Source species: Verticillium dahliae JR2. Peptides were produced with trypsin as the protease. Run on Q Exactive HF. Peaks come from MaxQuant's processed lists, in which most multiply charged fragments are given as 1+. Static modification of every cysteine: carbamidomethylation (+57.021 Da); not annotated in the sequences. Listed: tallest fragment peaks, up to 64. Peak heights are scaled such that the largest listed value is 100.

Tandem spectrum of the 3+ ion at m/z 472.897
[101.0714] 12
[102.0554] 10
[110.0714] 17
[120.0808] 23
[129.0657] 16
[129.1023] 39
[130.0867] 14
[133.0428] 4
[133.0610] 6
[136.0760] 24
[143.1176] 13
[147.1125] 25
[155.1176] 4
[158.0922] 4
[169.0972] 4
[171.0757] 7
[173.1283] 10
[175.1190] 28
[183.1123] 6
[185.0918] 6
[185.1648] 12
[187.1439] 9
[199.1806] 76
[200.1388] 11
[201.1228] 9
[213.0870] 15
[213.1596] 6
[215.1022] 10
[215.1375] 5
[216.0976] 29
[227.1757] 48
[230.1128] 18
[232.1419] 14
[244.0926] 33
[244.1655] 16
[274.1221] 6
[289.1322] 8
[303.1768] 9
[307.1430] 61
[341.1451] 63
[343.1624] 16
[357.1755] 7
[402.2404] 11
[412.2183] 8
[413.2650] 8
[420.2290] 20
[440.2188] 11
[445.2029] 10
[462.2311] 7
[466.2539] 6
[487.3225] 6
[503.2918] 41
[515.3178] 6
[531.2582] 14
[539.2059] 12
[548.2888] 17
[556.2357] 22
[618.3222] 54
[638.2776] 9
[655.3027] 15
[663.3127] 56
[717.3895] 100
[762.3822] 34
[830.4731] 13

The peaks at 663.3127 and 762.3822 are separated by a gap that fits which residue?
Difference 99.0695, in line with valine (V) (residue mass 99.0684).

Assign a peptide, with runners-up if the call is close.
TNPDQVVDQICK [0.99]

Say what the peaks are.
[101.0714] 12 imm(Q)
[102.0554] 10 ?
[110.0714] 17 ?
[120.0808] 23 ?
[129.0657] 16 ?
[129.1023] 39 y1-H2O
[130.0867] 14 y1-NH3
[133.0428] 4 imm(C(cam))
[133.0610] 6 ?
[136.0760] 24 ?
[143.1176] 13 ?
[147.1125] 25 y1
[155.1176] 4 ?
[158.0922] 4 ?
[169.0972] 4 ?
[171.0757] 7 ?
[173.1283] 10 ?
[175.1190] 28 ?
[183.1123] 6 ?
[185.0918] 6 ?
[185.1648] 12 ?
[187.1439] 9 ?
[199.1806] 76 ?
[200.1388] 11 ?
[201.1228] 9 ?
[213.0870] 15 ?
[213.1596] 6 ?
[215.1022] 10 ?
[215.1375] 5 ?
[216.0976] 29 b2
[227.1757] 48 ?
[230.1128] 18 ?
[232.1419] 14 ?
[244.0926] 33 ?
[244.1655] 16 ?
[274.1221] 6 ?
[289.1322] 8 y2-H2O
[303.1768] 9 ?
[307.1430] 61 y2
[341.1451] 63 internal PDQ
[343.1624] 16 internal DQV
[357.1755] 7 internal DQI
[402.2404] 11 ?
[412.2183] 8 ?
[413.2650] 8 ?
[420.2290] 20 y3
[440.2188] 11 ?
[445.2029] 10 ?
[462.2311] 7 ?
[466.2539] 6 ?
[487.3225] 6 ?
[503.2918] 41 ?
[515.3178] 6 ?
[531.2582] 14 y4-NH3
[539.2059] 12 b5-NH3
[548.2888] 17 y4
[556.2357] 22 b5
[618.3222] 54 ?
[638.2776] 9 b6-NH3
[655.3027] 15 b6
[663.3127] 56 y5
[717.3895] 100 ?
[762.3822] 34 y6
[830.4731] 13 ?

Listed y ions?
y1, y2, y3, y4, y5 and y6.

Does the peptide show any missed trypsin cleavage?
No.

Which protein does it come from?
Small ribosomal subunit protein uS15 N-terminal domain-containing protein (BJF96_g7501, A0A2J8EFI2), residues 28 to 39.